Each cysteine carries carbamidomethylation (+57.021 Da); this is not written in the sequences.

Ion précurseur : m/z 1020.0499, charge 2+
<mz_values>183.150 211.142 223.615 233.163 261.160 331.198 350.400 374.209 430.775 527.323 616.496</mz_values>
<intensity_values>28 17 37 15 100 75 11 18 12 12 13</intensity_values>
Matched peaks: 331.198 is y3 +PSK | 527.323 is y5 +PV | 261.160 is b2 +IF | 233.163 is a2 | 183.150 is IP-CO internal | 211.142 is IP internal | 374.209 is PIY internal
Match: IFIPIYMADSITFPVPSK, 60%
Neutral mass: 2038.085 Da

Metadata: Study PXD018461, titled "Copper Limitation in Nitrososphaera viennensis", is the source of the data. Material from Nitrososphaera viennensis EN76 was analysed. Sample conditions: strain: EN76; material: cells; treatment: copper limitation (TETA chelator); time: 13 days; extract: TRIzol protein extract. Protease used: trypsin. Spectra were acquired on Q Exactive Plus. Charge deconvolution was applied to those fragments whose charge was readable.